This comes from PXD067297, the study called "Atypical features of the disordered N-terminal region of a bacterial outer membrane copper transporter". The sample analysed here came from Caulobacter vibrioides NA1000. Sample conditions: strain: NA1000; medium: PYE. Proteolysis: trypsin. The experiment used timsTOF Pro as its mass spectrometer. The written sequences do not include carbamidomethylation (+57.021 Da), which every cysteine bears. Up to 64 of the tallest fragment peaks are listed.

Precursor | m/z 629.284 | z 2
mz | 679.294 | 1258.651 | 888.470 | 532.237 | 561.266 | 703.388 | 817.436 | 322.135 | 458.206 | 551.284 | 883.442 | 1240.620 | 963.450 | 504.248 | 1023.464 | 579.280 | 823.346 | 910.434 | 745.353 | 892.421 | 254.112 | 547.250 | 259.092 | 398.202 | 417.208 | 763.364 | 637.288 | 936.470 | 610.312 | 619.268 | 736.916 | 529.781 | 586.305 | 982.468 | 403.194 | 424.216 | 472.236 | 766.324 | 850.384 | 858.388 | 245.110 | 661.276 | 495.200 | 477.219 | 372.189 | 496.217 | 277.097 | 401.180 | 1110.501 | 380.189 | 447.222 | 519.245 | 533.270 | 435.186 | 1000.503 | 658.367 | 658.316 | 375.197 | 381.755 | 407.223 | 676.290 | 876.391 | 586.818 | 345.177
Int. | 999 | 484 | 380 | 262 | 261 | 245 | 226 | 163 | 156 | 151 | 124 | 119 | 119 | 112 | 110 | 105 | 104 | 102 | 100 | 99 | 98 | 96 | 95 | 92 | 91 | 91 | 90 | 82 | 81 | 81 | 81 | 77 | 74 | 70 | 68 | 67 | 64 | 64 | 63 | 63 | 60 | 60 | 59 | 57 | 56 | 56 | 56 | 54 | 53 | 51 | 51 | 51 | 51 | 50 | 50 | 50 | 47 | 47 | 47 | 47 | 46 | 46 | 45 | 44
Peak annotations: y4 at 495.200 | y6 +PS at 679.294 | y7 +S at 766.324 | y8 +G at 823.346 | y10 +SI at 1023.464 | b3 +AYS at 322.135 | b6 +IGS at 579.280 | b8 +PS at 763.364 | b9 +F at 910.434 | b11 +AE at 1110.501 | y2-H2O at 259.092 | y6-H2O at 661.276 | b4-H2O at 417.208 | b6-H2O at 561.266 | b7-H2O at 658.316 | b8-H2O at 745.353 | b9-H2O at 892.421 | b10-H2O at 963.450 | a6 at 551.284 | internal SIGS at 345.177 | internal PSFA at 403.194 | internal SFAE at 435.186 | internal PSFAE at 532.237
Ranked matches:
* AYSIGSPSFAEE (99%)
Calculated monoisotopic mass: 1256.5561 Da; Cleavages seen: 8 of 11; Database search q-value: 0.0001; Precursor neutral mass: 1256.553 Da; Order not fixed by the main ion series: A1-Y2, P7-S8, A10-E11